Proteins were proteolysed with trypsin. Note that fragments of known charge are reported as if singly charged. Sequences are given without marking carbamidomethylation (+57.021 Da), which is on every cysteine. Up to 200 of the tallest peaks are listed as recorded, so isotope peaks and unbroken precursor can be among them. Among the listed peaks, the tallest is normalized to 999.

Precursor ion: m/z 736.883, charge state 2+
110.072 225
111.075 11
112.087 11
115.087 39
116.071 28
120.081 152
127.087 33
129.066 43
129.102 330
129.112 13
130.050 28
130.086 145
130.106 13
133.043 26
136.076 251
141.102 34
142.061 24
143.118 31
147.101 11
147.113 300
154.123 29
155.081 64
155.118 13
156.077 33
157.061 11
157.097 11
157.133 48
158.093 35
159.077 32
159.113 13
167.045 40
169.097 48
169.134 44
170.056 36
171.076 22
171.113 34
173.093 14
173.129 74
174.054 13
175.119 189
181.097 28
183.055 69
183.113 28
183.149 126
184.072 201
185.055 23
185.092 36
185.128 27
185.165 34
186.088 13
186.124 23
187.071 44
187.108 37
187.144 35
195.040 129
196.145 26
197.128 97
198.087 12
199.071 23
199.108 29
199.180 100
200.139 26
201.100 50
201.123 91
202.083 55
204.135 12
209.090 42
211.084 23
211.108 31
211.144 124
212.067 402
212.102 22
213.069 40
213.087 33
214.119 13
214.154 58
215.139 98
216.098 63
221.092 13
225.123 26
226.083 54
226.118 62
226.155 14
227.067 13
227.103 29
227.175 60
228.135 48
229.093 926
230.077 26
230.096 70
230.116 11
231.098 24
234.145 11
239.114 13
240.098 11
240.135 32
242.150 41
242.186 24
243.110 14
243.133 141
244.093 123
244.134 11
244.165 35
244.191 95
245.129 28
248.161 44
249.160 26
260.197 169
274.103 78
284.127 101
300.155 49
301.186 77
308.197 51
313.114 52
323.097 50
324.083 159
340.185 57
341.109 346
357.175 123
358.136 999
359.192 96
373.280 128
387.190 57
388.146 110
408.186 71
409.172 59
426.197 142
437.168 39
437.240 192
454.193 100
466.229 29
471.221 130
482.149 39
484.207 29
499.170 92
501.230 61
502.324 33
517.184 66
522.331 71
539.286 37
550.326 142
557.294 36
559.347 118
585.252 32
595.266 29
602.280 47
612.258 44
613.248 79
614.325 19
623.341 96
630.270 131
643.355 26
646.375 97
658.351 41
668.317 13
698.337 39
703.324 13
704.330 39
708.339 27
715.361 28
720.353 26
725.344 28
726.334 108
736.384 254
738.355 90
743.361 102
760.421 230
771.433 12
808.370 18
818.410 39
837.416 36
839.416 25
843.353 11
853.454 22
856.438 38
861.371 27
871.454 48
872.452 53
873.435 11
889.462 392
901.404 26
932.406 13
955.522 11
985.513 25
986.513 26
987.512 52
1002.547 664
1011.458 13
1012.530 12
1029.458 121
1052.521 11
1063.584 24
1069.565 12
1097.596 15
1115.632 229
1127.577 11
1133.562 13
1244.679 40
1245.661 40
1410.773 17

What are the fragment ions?
y1 at 147.11; y2 at 260.20; y3 at 373.28; y4 at 502.32; y5 at 559.35; y6 at 646.38; y7 at 760.42; y8 at 889.46; y9 at 1002.55; y10 at 1115.63; y11 at 1244.68; b2 at 229.09; b3 at 358.14; b4 at 471.22; y1-H2O at 129.10; y1-NH3 at 130.09; y2-H2O at 242.19; y8-H2O at 871.45; y9-NH3 at 985.51; y11-NH3²⁺ at 614.33; b2-H2O at 211.08; b2-NH3 at 212.07; b3-NH3 at 341.11; b4-NH3 at 454.19; a2 at 201.10; int GE-CO at 159.08; int NS-H2O at 184.07; int GE at 187.07; int II-CO at 199.18; int NS at 202.08; int EI-CO at 215.14; int NE-CO at 216.10; int EI-H2O at 225.12; int NE-H2O at 226.08; int II at 227.18; int EI at 243.13; int NE at 244.09; int SGE at 274.10; int GEI at 300.16; int NEI at 357.18; int SGEI at 387.19; int ENSG at 388.15; b2-NH3 iso1 at 213.07; b2 iso1 at 230.10; b2 iso2 at 231.10; int EI iso1 at 244.13; y8-H2O iso1 at 872.45; y9-NH3 iso1 at 986.51

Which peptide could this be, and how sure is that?
1) NNEIIENSGEILK, firm, 99%

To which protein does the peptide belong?
Protein unzipped (LOC118273744, A0A2H1V3V6, Spodoptera frugiperda), residues 175 to 187.

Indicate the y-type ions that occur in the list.
y1, y2, y3, y4, y5, y6, y7, y8, y9, y10 and y11.